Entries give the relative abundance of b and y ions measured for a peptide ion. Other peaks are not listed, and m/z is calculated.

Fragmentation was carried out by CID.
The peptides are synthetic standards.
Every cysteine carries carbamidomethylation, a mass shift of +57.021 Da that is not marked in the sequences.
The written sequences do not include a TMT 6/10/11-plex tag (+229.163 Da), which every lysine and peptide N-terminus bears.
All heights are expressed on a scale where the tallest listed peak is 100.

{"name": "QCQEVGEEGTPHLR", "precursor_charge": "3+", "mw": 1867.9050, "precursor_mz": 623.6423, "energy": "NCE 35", "mz": [175.12, 213.13, 261.66, 288.20, 312.18, 340.70, 358.23, 405.22, 425.26, 469.74, 498.25, 518.26, 522.31, 547.78, 612.30, 646.32, 676.33, 680.38, 756.35, 775.36, 791.36, 809.43, 847.90, 874.43, 931.45, 938.47, 995.49, 1060.49, 1094.56, 1189.54, 1246.56, 1347.60], "intensity": [3, 2, 13, 10, 2, 3, 14, 6, 9, 4, 24, 21, 100, 21, 7, 23, 1, 74, 11, 96, 27, 44, 31, 78, 19, 11, 45, 15, 7, 6, 2, 5], "assignment": ["y1", "y3++", "y4++", "y2", "y5++", "y6++", "b1", "y7++", "y3", "y8++", "y9++", "b2", "y4", "y10++", "y11++", "b3", "y12++", "y6", "y13++", "b4", "b12++", "y7", "b13++", "b5", "b6", "y8", "y9", "b7", "y10", "b8", "b9", "b10"]}

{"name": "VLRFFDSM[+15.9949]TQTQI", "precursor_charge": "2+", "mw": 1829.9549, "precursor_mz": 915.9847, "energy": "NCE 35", "mz": [329.24, 361.21, 442.32, 489.27, 504.30, 547.81, 590.31, 598.42, 621.33, 671.85, 695.33, 735.88, 737.35, 745.49, 786.41, 824.38, 850.44, 892.56, 1007.59, 1094.62, 1233.55, 1241.66, 1342.70, 1389.65, 1470.76, 1502.73, 1571.81], "intensity": [4, 3, 3, 1, 17, 1, 3, 6, 2, 7, 5, 17, 2, 16, 30, 9, 100, 17, 92, 6, 1, 6, 5, 3, 10, 5, 6], "assignment": ["b1", "y3", "b2", "y4", "b6++", "b7++", "y5", "b3", "b8++", "b9++", "y11++", "b10++", "y6", "b4", "b11++", "y7", "b12++", "b5", "b6", "b7", "y10", "b8", "b9", "y11", "b10", "y12", "b11"]}

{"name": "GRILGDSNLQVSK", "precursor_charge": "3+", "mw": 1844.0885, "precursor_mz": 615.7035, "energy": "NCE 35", "mz": [363.74, 376.28, 421.26, 463.31, 464.77, 521.80, 562.38, 578.34, 642.37, 669.46, 690.43, 691.90, 726.48, 735.42, 803.52, 841.51, 917.56, 1004.59, 1042.58, 1155.67, 1283.73], "intensity": [1, 9, 100, 45, 10, 24, 38, 15, 51, 2, 17, 23, 2, 7, 4, 3, 1, 20, 4, 3, 1], "assignment": ["b5++", "y1", "b6++", "y2", "b7++", "b8++", "y3", "b9++", "b10++", "b4", "y4", "b11++", "b5", "b12++", "y5", "b6", "y6", "y7", "b8", "b9", "b10"]}

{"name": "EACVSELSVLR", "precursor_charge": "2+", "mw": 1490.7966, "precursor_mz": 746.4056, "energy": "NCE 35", "mz": [288.20, 294.20, 359.21, 387.27, 402.23, 430.25, 451.77, 474.30, 531.78, 587.39, 590.28, 689.35, 716.43, 776.38, 803.46, 902.53, 905.42, 1018.51, 1062.56, 1105.54, 1133.60, 1204.61, 1317.69], "intensity": [3, 1, 37, 3, 7, 29, 2, 13, 6, 79, 49, 55, 12, 24, 43, 30, 100, 32, 44, 29, 77, 11, 34], "assignment": ["y2", "y5++", "b1", "y3", "y7++", "b2", "y8++", "y4", "y9++", "y5", "b3", "b4", "y6", "b5", "y7", "y8", "b6", "b7", "y9", "b8", "y10", "b9", "b10"]}

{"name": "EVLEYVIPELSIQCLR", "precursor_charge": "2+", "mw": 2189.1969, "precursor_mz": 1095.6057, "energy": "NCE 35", "mz": [359.21, 458.28, 571.37, 576.29, 689.38, 700.41, 776.41, 863.47, 889.49, 962.54, 1018.53, 1075.62, 1115.59, 1228.67, 1301.72, 1327.74, 1414.80, 1490.80, 1619.85, 1732.93, 1832.00], "intensity": [8, 13, 14, 2, 2, 34, 5, 44, 14, 63, 3, 33, 100, 39, 3, 22, 2, 22, 11, 8, 5], "assignment": ["b1", "b2", "b3", "y4", "y5", "b4", "y6", "b5", "y7", "b6", "y8", "b7", "y9", "y10", "b9", "y11", "b10", "y12", "y13", "y14", "y15"]}

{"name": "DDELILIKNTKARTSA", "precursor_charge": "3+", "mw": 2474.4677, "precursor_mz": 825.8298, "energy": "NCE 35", "mz": [345.20, 431.77, 434.24, 460.22, 482.29, 505.27, 539.31, 589.27, 699.93, 702.35, 717.94, 756.96, 774.49, 807.48, 815.43, 831.03, 862.53, 887.57, 928.52, 944.11, 963.58, 986.11, 1008.63, 1021.63, 1041.60, 1066.15, 1077.62, 1099.68, 1398.86, 1434.88, 1512.90, 1547.96, 1661.05], "intensity": [19, 2, 5, 50, 3, 6, 4, 27, 23, 33, 26, 16, 43, 7, 19, 11, 9, 20, 28, 48, 11, 5, 100, 11, 15, 68, 20, 2, 3, 8, 1, 3, 3], "assignment": ["b1", "y6++", "y4", "b2", "y7++", "y5", "y8++", "b3", "b8++", "b4", "y9++", "b9++", "y10++", "b10++", "b5", "y11++", "y6", "y12++", "b6", "y13++", "y7", "b11++", "y14++", "b12++", "b7", "y15++", "y8", "b13++", "b8", "y9", "b9", "y10", "y11"]}

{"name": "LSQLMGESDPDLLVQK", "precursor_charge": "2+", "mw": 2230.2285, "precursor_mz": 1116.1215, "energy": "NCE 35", "mz": [343.25, 376.28, 430.29, 504.33, 558.34, 603.40, 671.43, 715.39, 716.49, 802.47, 829.57, 837.45, 859.49, 944.60, 988.53, 1041.65, 1075.57, 1156.68, 1190.59, 1243.71, 1372.75, 1402.67, 1429.77, 1515.76, 1560.81, 1628.84, 1673.90, 1727.91, 1855.97, 1888.99], "intensity": [2, 10, 3, 11, 11, 12, 15, 1, 6, 21, 32, 3, 6, 2, 23, 100, 11, 4, 93, 13, 2, 17, 14, 3, 8, 6, 3, 6, 5, 4], "assignment": ["b1", "y1", "b2", "y2", "b3", "y3", "b4", "y11++", "y4", "b5", "y5", "y13++", "b6", "y6", "b7", "y7", "b8", "y8", "b9", "y9", "y10", "b11", "y11", "b12", "y12", "b13", "y13", "b14", "b15", "y15"]}

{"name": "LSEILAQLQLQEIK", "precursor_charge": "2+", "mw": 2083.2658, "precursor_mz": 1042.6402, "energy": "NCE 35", "mz": [343.25, 376.28, 430.29, 489.36, 559.33, 618.40, 672.41, 746.46, 785.50, 856.53, 859.55, 984.59, 987.60, 1097.68, 1100.69, 1225.74, 1228.75, 1299.78, 1338.82, 1412.87, 1466.88, 1525.95, 1595.92, 1654.99, 1709.00, 1742.03], "intensity": [12, 45, 13, 32, 80, 29, 89, 42, 100, 76, 54, 91, 60, 56, 65, 47, 52, 87, 28, 52, 18, 19, 24, 6, 24, 17], "assignment": ["b1", "y1", "b2", "y2", "b3", "y3", "b4", "y4", "b5", "b6", "y5", "b7", "y6", "b8", "y7", "b9", "y8", "y9", "b10", "y10", "b11", "y11", "b12", "y12", "b13", "y13"]}

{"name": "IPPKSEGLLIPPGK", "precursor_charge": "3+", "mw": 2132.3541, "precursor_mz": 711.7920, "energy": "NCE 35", "mz": [265.68, 314.21, 343.25, 376.28, 433.30, 512.34, 530.35, 555.85, 584.36, 627.40, 640.90, 697.44, 740.49, 753.99, 799.01, 802.51, 847.53, 853.57, 896.06, 1023.68, 1506.97], "intensity": [1, 7, 13, 2, 5, 1, 9, 3, 2, 78, 16, 41, 9, 100, 1, 2, 2, 2, 52, 2, 3], "assignment": ["y3++", "y4++", "b1", "y1", "y2", "y8++", "y3", "b6++", "b7++", "y4", "b8++", "b9++", "y5", "b10++", "y11++", "b11++", "y12++", "y6", "y13++", "y8", "b10"]}

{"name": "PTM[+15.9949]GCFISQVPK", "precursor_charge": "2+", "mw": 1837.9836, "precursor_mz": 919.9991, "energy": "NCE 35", "mz": [376.28, 428.27, 473.33, 572.40, 575.31, 604.34, 700.46, 756.89, 787.49, 792.36, 900.57, 939.43, 1047.64, 1052.51, 1139.54, 1207.67, 1264.69, 1267.60, 1366.67, 1411.73, 1463.72], "intensity": [33, 5, 100, 14, 2, 1, 6, 2, 17, 4, 6, 7, 3, 11, 2, 1, 6, 16, 55, 1, 4], "assignment": ["y1", "b2", "y2", "y3", "b3", "y8++", "y4", "y11++", "y5", "b5", "y6", "b6", "y7", "b7", "b8", "y8", "y9", "b9", "b10", "y10", "b11"]}

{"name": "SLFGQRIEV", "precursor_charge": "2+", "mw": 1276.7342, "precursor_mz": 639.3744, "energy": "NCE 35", "mz": [317.20, 430.29, 459.77, 516.31, 577.35, 580.83, 634.38, 701.39, 762.43, 848.46, 918.54, 961.55, 1031.62], "intensity": [13, 17, 58, 15, 27, 100, 2, 14, 12, 21, 1, 15, 1], "assignment": ["b1", "b2", "b6++", "y4", "b3", "b8++", "b4", "y6", "b5", "y7", "b6", "y8", "b7"]}

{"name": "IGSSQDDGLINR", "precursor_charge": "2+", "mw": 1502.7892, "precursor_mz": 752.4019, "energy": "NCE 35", "mz": [289.16, 343.25, 344.19, 400.28, 402.25, 487.31, 572.35, 574.34, 687.38, 702.40, 802.41, 817.43, 930.46, 932.45, 989.47, 1017.50, 1102.56, 1104.53, 1161.55, 1215.64, 1329.68], "intensity": [1, 7, 1, 3, 1, 3, 100, 5, 40, 5, 3, 41, 2, 84, 5, 4, 10, 3, 18, 6, 6], "assignment": ["y2", "b1", "y6++", "b2", "y3", "b3", "y5", "b4", "y6", "b5", "y7", "b6", "y8", "b7", "b8", "y9", "b9", "y10", "y11", "b10", "b11"]}

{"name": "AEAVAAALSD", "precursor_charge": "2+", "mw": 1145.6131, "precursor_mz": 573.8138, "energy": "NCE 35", "mz": [221.08, 334.16, 405.20, 476.24, 501.29, 547.27, 600.36, 671.39, 742.43, 813.47, 926.55], "intensity": [18, 18, 18, 9, 14, 18, 18, 14, 41, 100, 41], "assignment": ["y2", "y3", "y4", "y5", "b3", "y6", "b4", "b5", "b6", "b7", "b8"]}

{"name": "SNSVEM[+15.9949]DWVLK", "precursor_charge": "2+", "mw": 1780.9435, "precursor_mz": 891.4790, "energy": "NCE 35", "mz": [317.20, 376.28, 431.25, 489.36, 518.28, 588.43, 617.35, 746.39, 774.51, 1008.45, 1036.57, 1165.61, 1194.53, 1264.68, 1293.60, 1351.71, 1406.68, 1465.76], "intensity": [4, 30, 4, 27, 9, 11, 15, 23, 100, 50, 9, 9, 7, 2, 15, 2, 14, 3], "assignment": ["b1", "y1", "b2", "y2", "b3", "y3", "b4", "b5", "y4", "b7", "y6", "y7", "b8", "y8", "b9", "y9", "b10", "y10"]}